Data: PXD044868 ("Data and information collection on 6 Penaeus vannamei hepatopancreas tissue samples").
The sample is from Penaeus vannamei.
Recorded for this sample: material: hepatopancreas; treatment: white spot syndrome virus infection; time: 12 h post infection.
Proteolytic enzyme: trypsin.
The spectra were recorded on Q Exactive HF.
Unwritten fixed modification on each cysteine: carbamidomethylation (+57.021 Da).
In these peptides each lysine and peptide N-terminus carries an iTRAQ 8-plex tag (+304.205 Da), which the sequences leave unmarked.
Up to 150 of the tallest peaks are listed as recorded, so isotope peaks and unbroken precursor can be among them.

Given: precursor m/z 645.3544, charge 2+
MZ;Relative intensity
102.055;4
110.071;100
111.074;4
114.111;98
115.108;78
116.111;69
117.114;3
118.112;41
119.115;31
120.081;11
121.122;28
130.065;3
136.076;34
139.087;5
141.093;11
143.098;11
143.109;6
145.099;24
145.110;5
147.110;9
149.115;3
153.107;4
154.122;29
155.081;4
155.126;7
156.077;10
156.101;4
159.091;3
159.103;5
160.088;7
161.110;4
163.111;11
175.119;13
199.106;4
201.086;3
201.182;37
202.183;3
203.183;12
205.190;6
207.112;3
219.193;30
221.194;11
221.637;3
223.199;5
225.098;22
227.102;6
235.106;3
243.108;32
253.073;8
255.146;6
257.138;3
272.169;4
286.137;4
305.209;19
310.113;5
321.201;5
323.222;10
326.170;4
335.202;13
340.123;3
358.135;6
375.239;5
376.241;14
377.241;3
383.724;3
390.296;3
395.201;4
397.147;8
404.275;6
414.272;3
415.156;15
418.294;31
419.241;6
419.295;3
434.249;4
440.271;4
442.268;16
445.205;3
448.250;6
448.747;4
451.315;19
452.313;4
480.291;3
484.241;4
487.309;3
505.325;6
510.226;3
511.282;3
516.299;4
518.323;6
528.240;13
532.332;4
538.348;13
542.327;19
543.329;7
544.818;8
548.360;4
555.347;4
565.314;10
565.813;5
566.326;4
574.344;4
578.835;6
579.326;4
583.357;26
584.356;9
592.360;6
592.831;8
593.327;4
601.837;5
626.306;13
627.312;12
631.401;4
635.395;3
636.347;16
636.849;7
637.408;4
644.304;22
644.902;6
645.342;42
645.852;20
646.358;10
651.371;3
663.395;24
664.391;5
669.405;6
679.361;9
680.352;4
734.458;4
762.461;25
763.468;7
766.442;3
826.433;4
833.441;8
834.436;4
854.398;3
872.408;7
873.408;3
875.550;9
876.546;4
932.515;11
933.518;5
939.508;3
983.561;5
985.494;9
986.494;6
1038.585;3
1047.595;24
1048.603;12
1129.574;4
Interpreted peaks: immonium H 110.071, reporter 114.111, reporter 115.108, reporter 116.111, reporter 118.112, y2 243.108, reporter 119.115, b1 418.294, reporter 121.122, b5 762.461, b8 1047.595, b4 663.395, y2-H2O 225.098, cleaved tag 305.209, precursor-H2O 2+ 636.347, y4 415.156, y5 528.240, b8 M+1 1048.603, b6 875.550, b9 2+ 592.831, y4-H2O 397.147, y9 872.408, b5 M+1 763.468, precursor-H2O 2+ M+1 636.849, b3 592.360, y3 358.135, b2 505.325, internal GDH 310.113, immonium H M+1 111.074, b9 2+ M+1 593.327, internal LGD 286.137, b3-H2O 574.344, b6 M+1 876.546, y5-H2O 510.226, y9 M+1 873.408, b1 M+1 419.295, reporter 117.114, y3-H2O 340.123, y9-H2O 854.398
Candidates, best first: {"LSSAVLGDHS": "99%"}
PTMs: only the fixed ones
Molecular formula: C48[13C]7H92N15[15N]O19
Precursor mass error: +1.0 ppm
Intensity explained: 47%
Residues the ladder does not order: none